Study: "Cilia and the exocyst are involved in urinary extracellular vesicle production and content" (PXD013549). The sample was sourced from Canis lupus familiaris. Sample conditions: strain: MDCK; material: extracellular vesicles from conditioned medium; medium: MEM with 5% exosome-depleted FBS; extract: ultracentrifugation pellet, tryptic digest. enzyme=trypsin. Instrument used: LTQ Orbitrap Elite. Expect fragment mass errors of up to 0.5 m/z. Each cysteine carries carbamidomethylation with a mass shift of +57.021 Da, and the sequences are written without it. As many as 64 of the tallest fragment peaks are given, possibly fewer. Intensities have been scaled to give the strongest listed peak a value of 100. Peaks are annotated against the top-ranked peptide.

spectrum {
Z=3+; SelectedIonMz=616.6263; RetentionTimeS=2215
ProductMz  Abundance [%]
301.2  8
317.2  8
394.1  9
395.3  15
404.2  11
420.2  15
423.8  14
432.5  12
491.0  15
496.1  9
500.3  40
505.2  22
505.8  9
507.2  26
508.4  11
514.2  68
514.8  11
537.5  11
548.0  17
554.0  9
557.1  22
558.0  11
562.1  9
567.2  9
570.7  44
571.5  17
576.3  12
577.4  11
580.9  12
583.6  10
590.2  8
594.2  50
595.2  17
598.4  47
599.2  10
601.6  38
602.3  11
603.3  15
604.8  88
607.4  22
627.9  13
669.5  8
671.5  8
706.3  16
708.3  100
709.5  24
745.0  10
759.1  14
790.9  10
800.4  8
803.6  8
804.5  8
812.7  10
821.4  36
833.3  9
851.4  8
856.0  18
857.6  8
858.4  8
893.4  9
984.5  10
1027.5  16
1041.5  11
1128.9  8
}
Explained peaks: 317.2 is b6++; 404.2 is b8++; 420.2 is y4; 423.8 is b9-H2O++; 505.2 is b10-H2O++; 507.2 is y5; 514.2 is b10++; 570.7 is b11++; 576.3 is b5 or y6-H2O; 594.2 is y6; 595.2 is y6 isotope; 627.9 is b12++ or y13-H2O++; 671.5 is b13++; 708.3 is y7; 709.5 is y7 isotope; 812.7 is y16++; 821.4 is y8; 856.0 is y17++; 984.5 is y9; 1027.5 is b10; 1041.5 is y10
First choice: HSLTHGSSGYINSSGSTR, probability 99%
Mods: none; Formula: C75H118N26O29; Precursor mass error: +0.7 ppm; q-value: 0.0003; Observed mass: 1846.857 Da; Residues whose order the peaks leave open: L3-G6, G15-R18